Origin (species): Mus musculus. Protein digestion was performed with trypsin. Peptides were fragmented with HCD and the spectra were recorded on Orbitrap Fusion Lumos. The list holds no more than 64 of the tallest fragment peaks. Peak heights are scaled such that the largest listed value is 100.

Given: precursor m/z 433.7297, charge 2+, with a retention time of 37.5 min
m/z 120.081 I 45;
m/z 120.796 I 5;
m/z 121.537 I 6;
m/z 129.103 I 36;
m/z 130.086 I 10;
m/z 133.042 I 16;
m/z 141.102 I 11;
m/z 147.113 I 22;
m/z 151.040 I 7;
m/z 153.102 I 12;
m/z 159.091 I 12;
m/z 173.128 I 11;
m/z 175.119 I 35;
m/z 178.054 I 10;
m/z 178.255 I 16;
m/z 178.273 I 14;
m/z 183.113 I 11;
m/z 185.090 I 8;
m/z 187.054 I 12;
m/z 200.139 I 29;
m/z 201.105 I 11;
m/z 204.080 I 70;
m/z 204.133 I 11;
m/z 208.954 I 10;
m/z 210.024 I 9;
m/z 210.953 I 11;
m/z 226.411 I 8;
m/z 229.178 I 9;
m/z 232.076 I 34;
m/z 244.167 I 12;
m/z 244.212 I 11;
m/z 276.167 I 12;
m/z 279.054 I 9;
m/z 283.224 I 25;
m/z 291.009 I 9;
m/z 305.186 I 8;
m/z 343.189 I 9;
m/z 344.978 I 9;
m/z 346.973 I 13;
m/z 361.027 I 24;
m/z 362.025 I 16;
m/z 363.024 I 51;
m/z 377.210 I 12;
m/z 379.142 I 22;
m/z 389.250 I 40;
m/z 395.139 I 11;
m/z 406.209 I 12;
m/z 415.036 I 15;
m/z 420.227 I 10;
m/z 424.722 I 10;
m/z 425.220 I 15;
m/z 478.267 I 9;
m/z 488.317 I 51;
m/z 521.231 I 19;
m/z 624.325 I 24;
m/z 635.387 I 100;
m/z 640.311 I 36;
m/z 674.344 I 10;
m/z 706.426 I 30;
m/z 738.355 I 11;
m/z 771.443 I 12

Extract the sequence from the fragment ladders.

Since the precursor at m/z 433.7297 has charge 2+, its neutral mass is 865.445 Da.

y ladder (C-terminus first), start = water + proton (19.018):
y1 175.119: +156.101 = R
y2 276.167: +101.048 = T
y3 389.250: +113.083 = L/I
y4 488.317: +99.067 = V
y5 635.387: +147.070 = F
y6 706.426: +71.039 = A
Step from the final y ion to the whole peptide (MH+): 160.03 = C(+57.02)

b ladder (N-terminus first), start = proton (1.007):
b2 232.076: +231.069 = a gap that may be A + C(+57.02) (this step gives no order)
b3 379.142: +147.066 = F

Peptide matched to the spectrum: C[+57.0215]AFVLTR, computed mass 865.448 Da. The steps do not tell L from I, so the letters chosen there are not shown by the ladders.

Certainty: 0.99
Matched peaks: 175.119 -> y1, 276.167 -> y2, 389.250 -> y3, 488.317 -> y4, 635.387 -> y5, 706.426 -> y6, 232.076 -> b2, 379.142 -> b3, 674.344 -> b6-18, 133.042 -> a1, 204.080 -> a2, 424.722 -> parent-18^2, 425.220 -> parent-17^2, 120.081 -> immonium F